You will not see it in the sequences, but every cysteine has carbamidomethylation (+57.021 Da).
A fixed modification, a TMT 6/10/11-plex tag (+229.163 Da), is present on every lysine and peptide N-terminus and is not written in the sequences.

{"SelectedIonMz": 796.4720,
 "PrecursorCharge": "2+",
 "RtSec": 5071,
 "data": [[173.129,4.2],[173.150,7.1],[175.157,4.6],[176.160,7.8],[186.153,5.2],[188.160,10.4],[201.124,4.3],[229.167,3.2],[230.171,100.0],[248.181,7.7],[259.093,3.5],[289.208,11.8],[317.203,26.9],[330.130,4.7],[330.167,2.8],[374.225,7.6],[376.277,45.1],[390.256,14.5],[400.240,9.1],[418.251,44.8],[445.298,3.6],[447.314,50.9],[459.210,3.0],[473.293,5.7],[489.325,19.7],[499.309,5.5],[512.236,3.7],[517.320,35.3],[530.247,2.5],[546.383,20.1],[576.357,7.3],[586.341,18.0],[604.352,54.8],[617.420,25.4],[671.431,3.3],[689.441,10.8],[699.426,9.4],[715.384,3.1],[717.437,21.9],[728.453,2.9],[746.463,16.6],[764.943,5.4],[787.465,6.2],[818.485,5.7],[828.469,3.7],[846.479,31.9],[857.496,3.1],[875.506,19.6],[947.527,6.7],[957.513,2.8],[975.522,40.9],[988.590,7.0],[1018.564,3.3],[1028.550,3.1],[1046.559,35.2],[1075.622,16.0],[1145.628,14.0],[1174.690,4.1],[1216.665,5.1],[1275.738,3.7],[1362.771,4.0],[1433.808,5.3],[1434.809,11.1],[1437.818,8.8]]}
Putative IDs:
  STVSIEEAVAK, very high, 99%
Modified residues: only the fixed ones
Molecular formula: C64[13C]8H124N14[15N]2O23
Theoretical neutral mass: 1590.9234 Da
Precursor mass error: +3.8 ppm
Share of listed intensity explained: 88%
Bond coverage: 10 of 10
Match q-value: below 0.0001
Species: Mus musculus
Observed mass: 1590.929 Da
Ion assignments:
y1: 376.277
y2: 447.314
y3: 546.383
y4: 617.420
y5: 746.463
y6: 875.506
y7: 988.590
y8: 1075.622
y9: 1174.690
y10: 1275.738
b1: 317.203
b2: 418.251
b3: 517.320
b4: 604.352
b5: 717.437
b6: 846.479
b7: 975.522
b8: 1046.559
b9: 1145.628
b10: 1216.665
y5-H2O: 728.453
y6-H2O: 857.496
b2-H2O: 400.240
b3-H2O: 499.309
b4-H2O: 586.341
b5-H2O: 699.426
b6-H2O: 828.469
b7-H2O: 957.513
b8-H2O: 1028.550
a1: 289.208
a2: 390.256
a3: 489.325
a4: 576.357
a5: 689.441
a6: 818.485
a7: 947.527
a8: 1018.564
prec-H2O++: 787.465
int. TV-CO: 173.129
int. TV: 201.124
int. EE: 259.093
int. EEA: 330.130
int. SIE: 330.167
int. SIEE: 459.210
intact tag: 230.171

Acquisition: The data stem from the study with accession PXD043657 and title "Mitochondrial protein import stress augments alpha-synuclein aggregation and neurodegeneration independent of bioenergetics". The sample material stems from Mus musculus. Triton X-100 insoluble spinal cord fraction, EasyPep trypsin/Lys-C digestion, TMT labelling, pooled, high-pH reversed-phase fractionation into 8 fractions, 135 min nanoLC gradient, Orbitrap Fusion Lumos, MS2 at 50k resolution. Sample details: material: spinal cord, Triton X-100 insoluble fraction; extract: 0.5% Triton X-100 insoluble fraction. Protease used: trypsin. Recorded on Orbitrap Fusion Lumos.